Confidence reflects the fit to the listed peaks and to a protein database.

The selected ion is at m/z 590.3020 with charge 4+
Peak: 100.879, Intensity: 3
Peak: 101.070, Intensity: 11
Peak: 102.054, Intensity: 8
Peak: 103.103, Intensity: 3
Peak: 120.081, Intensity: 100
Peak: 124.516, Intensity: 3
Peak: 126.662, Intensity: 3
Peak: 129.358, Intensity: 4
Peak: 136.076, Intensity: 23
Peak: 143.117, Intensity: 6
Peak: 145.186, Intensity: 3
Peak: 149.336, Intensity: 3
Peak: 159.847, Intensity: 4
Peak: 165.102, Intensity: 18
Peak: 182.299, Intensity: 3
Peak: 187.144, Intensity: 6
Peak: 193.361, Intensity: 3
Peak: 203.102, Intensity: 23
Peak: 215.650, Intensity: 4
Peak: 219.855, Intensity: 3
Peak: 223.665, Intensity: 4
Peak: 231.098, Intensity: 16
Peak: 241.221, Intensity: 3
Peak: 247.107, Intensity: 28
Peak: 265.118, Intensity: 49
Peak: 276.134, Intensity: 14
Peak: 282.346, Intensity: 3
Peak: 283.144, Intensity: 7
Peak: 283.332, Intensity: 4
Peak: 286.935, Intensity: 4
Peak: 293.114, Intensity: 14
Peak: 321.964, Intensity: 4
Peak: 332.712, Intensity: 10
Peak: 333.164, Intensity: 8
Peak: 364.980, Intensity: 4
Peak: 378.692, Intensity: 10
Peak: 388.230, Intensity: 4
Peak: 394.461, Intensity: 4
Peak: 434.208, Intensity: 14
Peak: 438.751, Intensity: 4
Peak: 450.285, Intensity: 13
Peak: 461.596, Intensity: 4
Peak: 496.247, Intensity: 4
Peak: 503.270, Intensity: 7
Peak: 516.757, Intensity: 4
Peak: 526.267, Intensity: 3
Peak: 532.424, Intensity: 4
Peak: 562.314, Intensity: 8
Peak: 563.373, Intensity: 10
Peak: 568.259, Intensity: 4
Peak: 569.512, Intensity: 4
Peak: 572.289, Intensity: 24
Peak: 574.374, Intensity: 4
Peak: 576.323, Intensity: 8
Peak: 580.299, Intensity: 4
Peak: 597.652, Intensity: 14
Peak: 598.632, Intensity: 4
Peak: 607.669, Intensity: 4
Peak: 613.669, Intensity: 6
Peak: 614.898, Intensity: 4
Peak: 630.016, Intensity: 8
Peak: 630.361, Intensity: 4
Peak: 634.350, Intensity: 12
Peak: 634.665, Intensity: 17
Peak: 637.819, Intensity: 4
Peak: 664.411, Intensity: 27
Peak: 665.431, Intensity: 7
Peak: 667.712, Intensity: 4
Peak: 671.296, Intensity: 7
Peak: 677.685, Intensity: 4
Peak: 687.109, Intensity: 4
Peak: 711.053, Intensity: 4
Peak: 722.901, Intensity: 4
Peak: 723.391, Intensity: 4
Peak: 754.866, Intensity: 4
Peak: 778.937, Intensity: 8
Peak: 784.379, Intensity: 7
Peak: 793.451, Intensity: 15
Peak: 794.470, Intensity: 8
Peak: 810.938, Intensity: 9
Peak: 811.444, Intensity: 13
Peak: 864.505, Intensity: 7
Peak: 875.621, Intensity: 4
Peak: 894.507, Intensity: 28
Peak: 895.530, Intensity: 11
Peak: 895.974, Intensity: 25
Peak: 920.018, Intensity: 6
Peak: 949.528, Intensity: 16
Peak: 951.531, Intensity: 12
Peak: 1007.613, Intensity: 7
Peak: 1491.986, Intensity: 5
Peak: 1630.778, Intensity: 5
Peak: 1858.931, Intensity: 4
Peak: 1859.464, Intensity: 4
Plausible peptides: {"EYFQGLESHM(ox)ILTETLFRK": "very high"}
Mods: oxidation on M10
Formula: C107H164N26O32S
Monoisotopic mass: 2357.1726 Da
Error: +2.7 ppm
Backbone bonds with an ion: 9 of 18
Protein: Nesprin-1 (SYNE1, Q8NF91)
Residues: 6632-6650
Species: Homo sapiens
Measured neutral mass: 2357.179 Da
Order taken from the database: E1-Y2, F3-Q4, G5-L6, E7-H9, M10-L12, F17-K19
Identified fragments: Q immonium = 101.070 | a1 = 102.054 | F immonium = 120.081 | Y immonium = 136.076 | int(TE-28) = 203.102 | int(TE) = 231.098 | a2 = 265.118 | int(FQ) = 276.134 | b2 = 293.114 | y5^2 = 332.712 | y6-18^2 = 388.230 | y7-18^2 = 438.751 | y3 = 450.285 | y4 = 563.373 | y15^3 = 597.652 | y10^2 = 634.350 | y5 = 664.411 | y6 = 793.451 | y13^2 = 810.938 | y13^2 13C = 811.444 | y7 = 894.507 | y15^2 = 895.974 | b14-64 = 1630.778

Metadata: The sample was taken from Homo sapiens. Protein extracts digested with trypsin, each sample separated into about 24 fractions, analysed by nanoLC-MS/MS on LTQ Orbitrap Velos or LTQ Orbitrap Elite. The sample was digested using trypsin. Ion dissociation was performed by HCD.